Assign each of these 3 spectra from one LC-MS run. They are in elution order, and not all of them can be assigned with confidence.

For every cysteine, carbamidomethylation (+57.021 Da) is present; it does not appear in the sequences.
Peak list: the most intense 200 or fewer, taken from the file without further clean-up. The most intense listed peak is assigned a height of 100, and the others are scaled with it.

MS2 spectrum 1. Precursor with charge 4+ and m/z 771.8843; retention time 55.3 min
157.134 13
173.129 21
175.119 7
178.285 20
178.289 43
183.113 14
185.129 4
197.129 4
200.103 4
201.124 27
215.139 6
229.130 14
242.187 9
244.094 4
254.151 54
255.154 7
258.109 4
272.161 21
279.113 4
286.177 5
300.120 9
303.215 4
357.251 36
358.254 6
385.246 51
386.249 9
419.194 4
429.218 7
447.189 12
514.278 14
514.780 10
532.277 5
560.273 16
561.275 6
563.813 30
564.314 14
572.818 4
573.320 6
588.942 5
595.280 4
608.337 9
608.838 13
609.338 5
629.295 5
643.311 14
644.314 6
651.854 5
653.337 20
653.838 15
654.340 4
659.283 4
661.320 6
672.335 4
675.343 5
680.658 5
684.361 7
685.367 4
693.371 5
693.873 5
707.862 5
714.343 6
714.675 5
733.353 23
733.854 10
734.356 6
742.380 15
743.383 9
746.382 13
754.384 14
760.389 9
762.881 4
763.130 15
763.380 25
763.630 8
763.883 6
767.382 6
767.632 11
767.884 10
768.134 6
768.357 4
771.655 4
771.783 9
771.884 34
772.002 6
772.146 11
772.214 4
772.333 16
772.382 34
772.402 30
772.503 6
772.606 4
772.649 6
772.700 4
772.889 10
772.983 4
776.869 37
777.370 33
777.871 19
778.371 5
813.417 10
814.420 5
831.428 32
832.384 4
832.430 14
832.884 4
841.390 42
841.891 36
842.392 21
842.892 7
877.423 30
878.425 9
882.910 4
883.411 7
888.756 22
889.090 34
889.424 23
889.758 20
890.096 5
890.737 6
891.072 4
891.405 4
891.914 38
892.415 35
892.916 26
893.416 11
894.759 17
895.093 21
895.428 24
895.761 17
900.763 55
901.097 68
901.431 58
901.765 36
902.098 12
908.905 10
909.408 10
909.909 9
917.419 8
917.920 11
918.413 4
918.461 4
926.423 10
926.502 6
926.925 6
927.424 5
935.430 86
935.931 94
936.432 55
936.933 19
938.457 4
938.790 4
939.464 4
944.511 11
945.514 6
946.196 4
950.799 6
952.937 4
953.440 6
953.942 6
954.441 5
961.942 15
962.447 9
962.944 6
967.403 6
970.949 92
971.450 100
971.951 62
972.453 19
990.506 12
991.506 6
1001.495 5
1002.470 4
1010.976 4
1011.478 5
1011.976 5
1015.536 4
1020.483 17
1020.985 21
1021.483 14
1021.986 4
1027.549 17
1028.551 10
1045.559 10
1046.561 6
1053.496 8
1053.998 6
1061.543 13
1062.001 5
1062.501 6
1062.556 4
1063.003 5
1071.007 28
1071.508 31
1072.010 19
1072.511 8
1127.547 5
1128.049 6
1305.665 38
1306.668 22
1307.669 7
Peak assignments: 971.450 (y17++ 13C) | 935.931 (y16++ 13C) | 970.949 (y17++) | 935.430 (y16++) | 901.097 (y24+++ 13C) | 971.951 (y17++ 13C2) | 901.431 (y24+++ 13C2) | 900.763 (y24+++) | 936.432 (y16++ 13C2) | 254.151 (b3-H2O) | 385.246 (b4) | 841.390 (y14++) | 1305.665 (y11) | 891.914 (y15++) | 776.869 (y13++) | 357.251 (a4) | 841.891 (y14++ 13C) | 901.765 (y24+++ 13C3) | 892.415 (y15++ 13C) | 771.884 (p++++) | 777.370 (y13++ 13C) | 831.428 (b8) | 1071.508 (y19++ 13C) | 877.423 (y7) | 1071.007 (y19++) | 201.124 (b2) | 892.916 (y15++ 13C2) | 733.353 (y12++) | 1306.668 (y11 13C) | 1020.985 (y18++ 13C) | 173.129 (a2) | 272.161 (b3) | 842.392 (y14++ 13C2) | 653.337 (y11++) | 936.933 (y16++ 13C3) | 972.453 (y17++ 13C3) | 777.871 (y13++ 13C2) | 1072.010 (y19++ 13C2) | 1020.483 (y18++) | 1027.549 (b10-H2O) | 560.273 (internal PSDFI) | 653.838 (y11++ 13C) | 961.942 (y17-H2O++) | 1021.483 (y18++ 13C2) | 832.430 (b8 13C) | 183.113 (b2-H2O) | 1061.543 (y9) | 157.134 (internal AI-CO) | 746.382 (y6) | 990.506 (y8) | 447.189 (internal PSDF) | 944.511 (b9) | 767.632 (p-NH3++++) | 893.416 (y15++ 13C3) | 767.884 (p-NH3++++ 13C) | 1045.559 (b10) | 926.423 (y16-H2O++) | 733.854 (y12++ 13C) | 1028.551 (b10-H2O 13C) | 813.417 (b8-H2O) | 878.425 (y7 13C) | 300.120 (internal PSD) | 386.249 (b4 13C) | 962.447 (y17-H2O++ 13C) | 1072.511 (y19++ 13C3) | 255.154 (b3-H2O 13C) | 883.411 (y15-H2O++ 13C) | 684.361 (b7) | 175.119 (y1) | 1307.669 (y11 13C2) | 842.892 (y14++ 13C3) | 767.382 (p-H2O++++) | 358.254 (a4 13C) | 926.925 (y16-H2O++ 13C) | 1062.501 (y19-H2O++ 13C) | 991.506 (y8 13C) | 661.320 (internal PSDFIT) | 768.134 (p-NH3++++ 13C2) | 714.343 (y19+++) | 926.502 (b9-H2O) | 215.139 (internal IT) | 1128.049 (y20++ 13C) | 945.514 (b9 13C) | 962.944 (y17-H2O++ 13C2) | 561.275 (internal PSDFI 13C) | 1046.561 (b10 13C) | 734.356 (y12++ 13C2) | 1127.547 (y20++) | 675.343 (y5) | 778.371 (y13++ 13C3) | 714.675 (y19+++ 13C) | 286.177 (internal TAI) | 680.658 (y18+++) | 1062.001 (y19-H2O++) | 927.424 (y16-H2O++ 13C2) | 814.420 (b8-H2O 13C) | 1063.003 (y19-H2O++ 13C2) | 197.129 (internal IT-H2O) | 832.884 (y14-NH3++) | 1021.986 (y18++ 13C3) | 654.340 (y11++ 13C2) | 303.215 (y2) | 685.367 (b7 13C) | 1062.556 (y9 13C) | 832.384 (y14-H2O++) | 244.094 (internal NE) | 938.790 (y25+++ 13C) | 185.129 (internal AI) | 882.910 (y15-H2O++) | 938.457 (y25+++) | 768.357 (y13-NH3++)
Candidate sequences:
1. VTAIPSDFITVASTESCPFAIMANEEKR: firm

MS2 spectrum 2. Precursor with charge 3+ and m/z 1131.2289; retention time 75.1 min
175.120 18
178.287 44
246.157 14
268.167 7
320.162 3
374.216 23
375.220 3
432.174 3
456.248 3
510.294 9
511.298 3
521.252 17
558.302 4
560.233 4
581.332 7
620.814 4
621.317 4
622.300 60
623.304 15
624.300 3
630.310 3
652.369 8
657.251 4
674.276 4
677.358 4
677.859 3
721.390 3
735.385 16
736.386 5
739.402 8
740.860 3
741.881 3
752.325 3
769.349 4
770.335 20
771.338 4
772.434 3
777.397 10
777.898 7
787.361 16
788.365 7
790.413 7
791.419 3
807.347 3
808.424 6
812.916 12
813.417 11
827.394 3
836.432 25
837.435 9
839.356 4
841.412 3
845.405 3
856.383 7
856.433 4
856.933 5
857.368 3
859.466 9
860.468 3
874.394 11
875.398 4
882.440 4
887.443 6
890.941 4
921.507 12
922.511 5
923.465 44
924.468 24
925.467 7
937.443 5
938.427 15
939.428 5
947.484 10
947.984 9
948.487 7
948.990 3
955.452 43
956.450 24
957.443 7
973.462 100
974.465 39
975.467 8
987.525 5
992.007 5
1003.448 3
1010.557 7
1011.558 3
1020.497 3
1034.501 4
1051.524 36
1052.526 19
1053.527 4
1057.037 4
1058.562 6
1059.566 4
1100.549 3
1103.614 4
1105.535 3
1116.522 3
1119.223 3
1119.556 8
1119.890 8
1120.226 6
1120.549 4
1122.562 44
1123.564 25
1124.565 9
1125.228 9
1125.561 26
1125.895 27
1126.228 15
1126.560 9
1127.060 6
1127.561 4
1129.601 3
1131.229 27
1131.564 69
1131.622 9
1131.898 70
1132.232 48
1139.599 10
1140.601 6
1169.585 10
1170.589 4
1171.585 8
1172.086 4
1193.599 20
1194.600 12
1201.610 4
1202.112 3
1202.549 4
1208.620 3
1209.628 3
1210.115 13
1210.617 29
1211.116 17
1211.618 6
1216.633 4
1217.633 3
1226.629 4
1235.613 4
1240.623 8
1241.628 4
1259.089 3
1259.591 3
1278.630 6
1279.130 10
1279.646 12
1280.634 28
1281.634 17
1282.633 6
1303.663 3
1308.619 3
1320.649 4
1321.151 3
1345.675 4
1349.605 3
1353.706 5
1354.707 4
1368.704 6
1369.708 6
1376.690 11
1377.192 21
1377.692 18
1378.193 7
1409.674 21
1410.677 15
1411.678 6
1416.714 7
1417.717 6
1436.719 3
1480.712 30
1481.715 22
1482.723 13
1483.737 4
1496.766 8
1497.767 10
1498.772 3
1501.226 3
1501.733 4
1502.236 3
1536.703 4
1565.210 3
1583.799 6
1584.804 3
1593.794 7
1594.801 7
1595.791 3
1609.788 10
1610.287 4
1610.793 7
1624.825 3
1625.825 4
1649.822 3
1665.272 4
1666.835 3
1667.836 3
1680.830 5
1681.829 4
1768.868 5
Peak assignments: 973.462 (b9) | 1131.898 (p+++ 13C2) | 1131.564 (p+++ 13C) | 622.300 (y5) | 1132.232 (p+++ 13C3) | 1122.562 (y10) | 923.465 (y8) | 955.452 (b9-H2O) | 974.465 (b9 13C) | 1051.524 (y9) | 1480.712 (y14) | 1210.617 (y24++ 13C) | 1280.634 (y12) | 1125.895 (p-NH3+++ 13C) | 1131.229 (p+++) | 1125.561 (p-NH3+++) | 1123.564 (y10 13C) | 836.432 (y7) | 956.450 (b9-H2O 13C) | 924.468 (y8 13C) | 374.216 (y3) | 1481.715 (y14 13C) | 1409.674 (y13) | 770.335 (b7-NH3) | 1193.599 (y11) | 1052.526 (y9 13C) | 175.120 (y1) | 521.252 (y4) | 1281.634 (y12 13C) | 1211.116 (y24++ 13C2) | 735.385 (y6) | 787.361 (b7) | 623.304 (y5 13C) | 1126.228 (p-NH3+++ 13C2) | 1410.677 (y13 13C) | 246.157 (y2) | 1210.115 (y24++) | 1482.723 (y14 13C2) | 1194.600 (y11 13C) | 874.394 (b8) | 1169.585 (b11) | 837.435 (y7 13C) | 510.294 (internal PVALE) | 1125.228 (p-H2O+++) | 859.466 (y8-CH4SO) | 1126.560 (p-NH3+++ 13C3) | 1124.565 (y10 13C2) | 1240.623 (b12) | 975.467 (b9 13C2) | 1416.714 (y14-CH4SO) | 581.332 (internal PVALEA) | 856.383 (b8-H2O) | 925.467 (y8 13C2) | 1594.801 (y15 13C) | 1593.794 (y15) | 268.167 (internal PVA) | 788.365 (b7 13C) | 1411.678 (y13 13C2) | 1282.633 (y12 13C2) | 1058.562 (y10-CH4SO) | 1417.717 (y14-CH4SO 13C) | 1211.618 (y24++ 13C3) | 1353.706 (b13) | 736.386 (y6 13C) | 1680.830 (y16) | 987.525 (y9-CH4SO) | 558.302 (y5-CH4SO) | 875.398 (b8 13C) | 771.338 (b7-NH3 13C) | 1241.628 (b12 13C) | 1216.633 (y12-CH4SO) | 1483.737 (y14 13C3) | 1681.829 (y16 13C) | 674.276 (b6) | 1053.527 (y9 13C2) | 1059.566 (y10-CH4SO 13C) | 1354.707 (b13 13C) | 1170.589 (b11 13C) | 1201.610 (y24-NH3++) | 560.233 (b5) | 657.251 (b6-NH3) | 1345.675 (y13-CH4SO) | 769.349 (b7-H2O) | 1625.825 (b16 13C) | 1034.501 (y9-NH3) | 1202.112 (y24-NH3++ 13C) | 1105.535 (y10-NH3) | 857.368 (b8-NH3) | 511.298 (internal PVALE 13C) | 432.174 (b4) | 1129.601 (y11-CH4SO) | 375.220 (y3 13C) | 1624.825 (b16) | 1217.633 (y12-CH4SO 13C) | 740.860 (y14++) | 860.468 (y8-CH4SO 13C) | 1595.791 (y15 13C2) | 772.434 (y7-CH4SO)
Candidate sequences:
1. QSSEQNLSVPVALEAASSIAESAAQSTITM[+15.9949]QAR: firm

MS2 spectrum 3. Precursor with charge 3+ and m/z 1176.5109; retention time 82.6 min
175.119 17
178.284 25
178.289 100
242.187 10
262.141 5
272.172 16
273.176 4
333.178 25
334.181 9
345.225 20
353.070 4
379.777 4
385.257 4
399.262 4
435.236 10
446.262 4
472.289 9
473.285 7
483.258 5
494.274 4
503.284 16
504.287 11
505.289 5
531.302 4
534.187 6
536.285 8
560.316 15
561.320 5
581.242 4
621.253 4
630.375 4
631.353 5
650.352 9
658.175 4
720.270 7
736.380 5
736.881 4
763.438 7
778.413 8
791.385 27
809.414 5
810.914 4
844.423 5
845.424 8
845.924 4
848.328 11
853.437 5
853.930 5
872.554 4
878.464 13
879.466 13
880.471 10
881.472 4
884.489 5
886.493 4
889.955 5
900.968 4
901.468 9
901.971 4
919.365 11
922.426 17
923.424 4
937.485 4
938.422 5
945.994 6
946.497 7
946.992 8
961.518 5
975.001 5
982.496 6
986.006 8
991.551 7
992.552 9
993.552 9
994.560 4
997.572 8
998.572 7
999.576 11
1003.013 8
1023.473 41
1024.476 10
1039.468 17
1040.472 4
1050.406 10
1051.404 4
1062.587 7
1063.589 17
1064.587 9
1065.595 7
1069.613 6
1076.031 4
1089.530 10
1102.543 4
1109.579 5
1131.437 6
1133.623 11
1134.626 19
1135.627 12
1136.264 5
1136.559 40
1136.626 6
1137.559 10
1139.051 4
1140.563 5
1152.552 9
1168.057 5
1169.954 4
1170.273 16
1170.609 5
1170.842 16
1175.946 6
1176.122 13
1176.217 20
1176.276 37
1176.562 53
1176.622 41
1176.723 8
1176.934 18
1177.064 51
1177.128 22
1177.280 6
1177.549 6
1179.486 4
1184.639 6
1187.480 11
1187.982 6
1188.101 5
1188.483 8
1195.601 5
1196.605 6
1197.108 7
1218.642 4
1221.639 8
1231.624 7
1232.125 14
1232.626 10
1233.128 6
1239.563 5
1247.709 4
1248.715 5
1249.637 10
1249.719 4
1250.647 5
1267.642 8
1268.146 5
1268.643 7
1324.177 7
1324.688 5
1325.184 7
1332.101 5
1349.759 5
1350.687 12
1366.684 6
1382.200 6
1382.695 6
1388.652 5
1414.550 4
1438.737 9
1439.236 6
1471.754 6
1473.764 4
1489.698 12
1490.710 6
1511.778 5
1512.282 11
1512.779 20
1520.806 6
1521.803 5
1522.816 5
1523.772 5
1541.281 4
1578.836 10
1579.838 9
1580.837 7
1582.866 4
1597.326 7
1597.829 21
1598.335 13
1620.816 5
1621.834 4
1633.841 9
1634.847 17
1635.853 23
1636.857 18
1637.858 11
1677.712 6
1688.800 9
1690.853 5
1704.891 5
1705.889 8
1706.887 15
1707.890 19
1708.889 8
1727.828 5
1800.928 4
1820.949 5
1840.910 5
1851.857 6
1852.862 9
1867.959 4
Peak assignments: 1023.473 (y9) | 1136.559 (y10) | 791.385 (y7) | 345.225 (y3) | 175.119 (y1) | 922.426 (y8) | 1170.842 (p-NH3+++) | 560.316 (y5) | 1350.687 (y12) | 919.365 (b8) | 848.328 (b7) | 1137.559 (y10 13C) | 1024.476 (y9 13C) | 1249.637 (y11) | 1232.626 (y11-H2O 13C) | 1050.406 (b9) | 1231.624 (y11-H2O) | 720.270 (b6) | 473.285 (y4) | 534.187 (b5) | 1250.647 (y11 13C) | 631.353 (y6) | 1332.101 (y24-NH3++) | 561.320 (y5 13C) | 1239.563 (y22++) | 923.424 (y8 13C) | 399.262 (internal ATLL) | 1051.404 (b9 13C)
Candidate sequences:
1. GSMEEWQAMGVMNYEM[+15.9949]ESATLLTMCASQGLR: tentative
2. GSMEEWQAMGVM[+15.9949]NYEMESATLLTMCASQGLR: tentative

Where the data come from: In terms of species, the sample is from Escherichia coli. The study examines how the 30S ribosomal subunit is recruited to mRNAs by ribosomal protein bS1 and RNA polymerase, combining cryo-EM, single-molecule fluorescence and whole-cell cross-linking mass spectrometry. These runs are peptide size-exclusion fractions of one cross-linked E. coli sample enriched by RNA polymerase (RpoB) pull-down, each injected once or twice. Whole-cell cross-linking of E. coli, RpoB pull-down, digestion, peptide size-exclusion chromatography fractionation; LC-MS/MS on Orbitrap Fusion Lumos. Recorded for this sample: fraction: peptide SEC fraction 6. The proteins had been digested by trypsin. Instrument = Orbitrap Fusion Lumos; fragmentation = HCD.